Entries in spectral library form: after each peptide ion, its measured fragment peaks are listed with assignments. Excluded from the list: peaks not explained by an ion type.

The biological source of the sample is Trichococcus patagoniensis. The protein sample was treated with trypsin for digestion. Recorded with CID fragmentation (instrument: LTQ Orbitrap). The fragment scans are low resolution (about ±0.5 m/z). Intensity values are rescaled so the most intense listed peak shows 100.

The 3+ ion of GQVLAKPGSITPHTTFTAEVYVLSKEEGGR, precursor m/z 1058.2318
* 1288.54 | 100 y24^2
* 1352.91 | 29 y25^2
* 1279.93 | 23 y24-H2O^2
* 1388.36 | 17 y26^2
* 1018.77 | 17 b20^2
* 469.15 | 10 b5
* 1137.46 | 9 y10
* 968.89 | 8 b19^2
* 1206.10 | 8 b23^2
* 1240.28 | 8 y23^2
* 762.41 | 7 y7
* 875.47 | 7 y8
* 1100.11 | 7 b21^2
* 1211.74 | 6 y22^2
* 1365.58 | 5 y12
* 974.49 | 5 y9
* 1138.48 | 5 y10 M+1
* 1436.58 | 4 y13
Confidence in the match: 0.99

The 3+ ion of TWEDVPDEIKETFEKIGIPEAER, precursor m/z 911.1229
* 1050.85 | 100 y18^2
* 1222.60 | 76 y21^2
* 1100.84 | 20 y19^2
* 601.41 | 15 y5
* 771.50 | 14 y7
* 1158.04 | 14 y20^2
* 1213.45 | 13 b10
* 877.72 | 12 y22^3
* 1066.42 | 12 b18^2
* 884.43 | 11 y8
* 532.27 | 10 b4
* 944.89 | 8 y16^2
* 935.91 | 6 y16-H2O^2
Confidence in the match: 0.99